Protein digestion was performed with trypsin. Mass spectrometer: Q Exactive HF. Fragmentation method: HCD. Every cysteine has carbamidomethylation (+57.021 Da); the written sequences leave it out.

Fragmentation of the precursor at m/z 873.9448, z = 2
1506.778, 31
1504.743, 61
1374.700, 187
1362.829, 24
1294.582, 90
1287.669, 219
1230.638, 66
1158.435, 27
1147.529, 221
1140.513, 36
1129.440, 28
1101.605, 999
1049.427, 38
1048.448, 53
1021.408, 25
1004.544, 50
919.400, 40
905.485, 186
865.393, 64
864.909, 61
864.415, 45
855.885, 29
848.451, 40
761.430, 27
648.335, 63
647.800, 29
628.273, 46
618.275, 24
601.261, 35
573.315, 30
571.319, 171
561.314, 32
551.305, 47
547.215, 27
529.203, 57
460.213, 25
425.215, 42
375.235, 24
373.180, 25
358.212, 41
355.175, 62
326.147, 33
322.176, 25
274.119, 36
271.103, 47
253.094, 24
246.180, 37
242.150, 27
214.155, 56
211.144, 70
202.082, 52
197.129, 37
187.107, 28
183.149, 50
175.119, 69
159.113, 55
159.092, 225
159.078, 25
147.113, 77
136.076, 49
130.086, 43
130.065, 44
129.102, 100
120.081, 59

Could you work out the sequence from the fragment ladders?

The precursor, m/z 873.9448 with charge state 2+, has neutral mass 1745.875 Da.

y ladder, read from the C-terminal end, beginning with water plus a proton (19.018):
y1 175.119: +156.101 = R
y3 375.235: +200.116 = maybe L/I + S, or T + V; order not shown
y4 561.314: +186.079 = W
y5 648.335: +87.021 = S
y6 761.430: +113.095 = L/I
y7 848.451: +87.021 = S
y8 905.485: +57.034 = G
y9 1004.544: +99.059 = V
y10 1101.605: +97.061 = P
y11 1230.638: +129.033 = E
y12 1287.669: +57.031 = G
y13 1374.700: +87.031 = S
From: last y ion; to: whole peptide (MH+); difference: 372.18 = a gap (residues unknown)

b series (read from the N-terminus; start 1.007, a proton):
b2 187.107: +186.100 = maybe S + V; order not shown
b3 373.180: +186.073 = W
b4 460.213: +87.033 = S

So far the sequence reads <gap 186.100>WSGEPVGSLSW<gap 200.116>R, with masses in place of the unread parts. L = Leu or Ile.

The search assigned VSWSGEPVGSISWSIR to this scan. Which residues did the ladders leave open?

VS accounts for the 186.100 gap (calc. 186.100).
SI accounts for the 200.116 gap (calc. 200.116).
Its calculated mass is 1745.874 Da, and the precursor gives 1745.875.

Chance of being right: 0.99
Matched peaks:
175.119	y1
375.235	y3
561.314	y4
648.335	y5
761.430	y6
848.451	y7
905.485	y8
1004.544	y9
1101.605	y10
551.305	y10++
1230.638	y11
1287.669	y12
1374.700	y13
187.107	b2
373.180	b3
460.213	b4
358.212	y3-NH3
355.175	b3-H2O
628.273	b6-H2O
159.113	a2
197.129	int PV
274.119	int SW
159.092	immonium W